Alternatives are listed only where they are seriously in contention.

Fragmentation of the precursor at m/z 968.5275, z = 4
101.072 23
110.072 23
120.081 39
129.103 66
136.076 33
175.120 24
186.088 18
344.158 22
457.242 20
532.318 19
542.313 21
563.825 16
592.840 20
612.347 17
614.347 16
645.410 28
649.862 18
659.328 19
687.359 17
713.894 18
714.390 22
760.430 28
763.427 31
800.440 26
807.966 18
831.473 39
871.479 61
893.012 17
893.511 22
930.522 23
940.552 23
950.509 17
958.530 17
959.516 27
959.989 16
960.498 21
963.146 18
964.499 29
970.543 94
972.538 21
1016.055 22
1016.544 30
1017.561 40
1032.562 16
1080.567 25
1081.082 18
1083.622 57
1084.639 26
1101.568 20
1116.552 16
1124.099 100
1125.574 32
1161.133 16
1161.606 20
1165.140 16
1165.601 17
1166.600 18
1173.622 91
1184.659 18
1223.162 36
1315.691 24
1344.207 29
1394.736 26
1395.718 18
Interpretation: KAMLQDIAVLTGGQVVSEDMGIKLENISVADLGTAKR
Match confidence: high, 99%
PTMs: none
Elemental formula: C166H288N46O55S2
Error: +5.5 ppm
Explained intensity: 64%
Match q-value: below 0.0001
Source protein: Chaperonin GroEL (groEL, Q72AL6)
Position in protein: 286-322
Residues the ladder does not order: K1-D6, G21-I22, K23-I27, G33-T34, A35-K36
Interpreted peaks: immonium Q = 101.072 | y1 = 175.120 | internal-GQ = 186.088 | internal-TGGQ = 344.158 | y5 = 532.318 | b10 2+ = 542.313 | b11 2+ = 592.840 | b12-H2O 2+ = 612.347 | y12-NH3 2+ = 614.347 | y6 = 645.410 | b13 2+ = 649.862 | b6 = 687.359 | b14 2+ = 713.894 | b14 2+ isotope = 714.390 | y7 = 760.430 | b15 2+ = 763.427 | b7 = 800.440 | y15 2+ = 807.966 | y8 = 831.473 | b8 = 871.479 | y17 2+ = 893.012 | y17 2+ isotope = 893.511 | y9 = 930.522 | y18 2+ = 958.530 | b9 = 970.543 | y19 2+ = 1016.055 | y10 = 1017.561 | y20 2+ = 1080.567 | b10 = 1083.622 | y21 2+ = 1124.099 | b34 3+ = 1166.600 | y22 2+ = 1173.622 | b11 = 1184.659 | y23 2+ = 1223.162 | y25 2+ = 1315.691 | y26 2+ = 1344.207 | y27 2+ = 1394.736

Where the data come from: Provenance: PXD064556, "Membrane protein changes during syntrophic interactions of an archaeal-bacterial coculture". The study covers Nitratidesulfovibrio vulgaris str. Hildenborough and Methanococcus maripaludis S2. Digestion enzyme: trypsin. Fragmentation by HCD; spectra measured on Orbitrap Exploris 480.